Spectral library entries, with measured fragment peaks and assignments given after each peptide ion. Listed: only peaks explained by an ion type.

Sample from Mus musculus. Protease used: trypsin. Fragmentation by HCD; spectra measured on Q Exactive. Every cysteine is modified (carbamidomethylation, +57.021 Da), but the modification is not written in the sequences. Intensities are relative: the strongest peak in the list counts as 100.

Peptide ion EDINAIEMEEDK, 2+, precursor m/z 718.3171
102.055:43 (a1)
129.102:58 (y1-H2O)
130.086:24 (y1-NH3)
147.113:59 (y1)
186.087:24 (internal NA)
201.124:83 (internal DI-CO)
217.082:35 (a2)
227.066:44 (b2-H2O)
228.134:29 (internal IN)
229.118:64 (internal DI)
245.075:96 (b2)
262.140:24 (y2)
358.161:44 (b3)
502.215:24 (y4-H2O)
520.221:43 (y4)
525.227:45 (b5-H2O)
651.263:46 (y5)
762.294:29 (y6-H2O)
780.306:100 (y6)
893.388:46 (y7)
964.424:54 (y8)
1078.458:67 (y9)
Confidence: 99%

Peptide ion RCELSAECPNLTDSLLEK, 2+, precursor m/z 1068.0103
212.103:23 (internal PN)
258.143:51 (y2-H2O)
276.154:34 (y2)
389.238:56 (y3)
502.318:30 (y4)
559.266:29 (b4)
589.350:86 (y5)
665.793:26 (b11(2+))
716.312:26 (b12(2+))
717.329:23 (b6)
846.376:71 (b7)
865.379:27 (b15-NH3(2+))
1006.408:60 (b8)
1007.405:71 (b8 isotope)
1059.001:36 (parent-H2O(2+))
1059.495:68 (parent-NH3(2+))
1059.994:100 (parent-NH3(2+) isotope)
1129.608:40 (y10)
1330.590:50 (b11)
1546.639:62 (b13)
1746.786:61 (b15)
Confidence: 99%

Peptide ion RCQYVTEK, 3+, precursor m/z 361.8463
84.045:32 (E-H2O immonium)
84.081:18 (K-NH3 immonium)
101.071:8 (Q immonium)
102.055:4 (E immonium)
129.102:22 (y1-H2O)
130.086:20 (y1-NH3)
136.076:100 (Y immonium)
147.113:38 (y1)
203.103:10 (internal TE-CO)
223.102:5 (b3(2+))
231.098:7 (internal TE)
258.144:15 (y2-H2O)
276.155:11 (y2)
317.139:26 (b2)
377.202:45 (y3)
417.202:14 (a3)
445.197:49 (b3)
458.262:4 (y4-H2O)
476.271:20 (y4)
580.265:13 (a4)
591.234:8 (b4-NH3)
608.261:18 (b4)
639.333:5 (y5)
Confidence: 99%

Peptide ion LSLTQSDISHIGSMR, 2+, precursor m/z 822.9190
173.128:33 (a2)
183.112:21 (b2-H2O)
201.124:70 (b2)
230.114:51 (internal TQ)
296.197:39 (b3-H2O)
415.257:27 (b4)
450.212:85 (y4)
563.299:31 (y5)
657.323:34 (y12-H2O(2+))
666.320:50 (y12(2+))
722.864:36 (y13(2+))
787.390:94 (y7)
813.927:68 (parent-H2O(2+))
900.477:34 (y8)
1015.502:49 (y9)
1102.536:100 (y10)
1195.620:38 (b11)
1230.593:94 (y11)
1331.624:59 (y12)
Confidence: 99%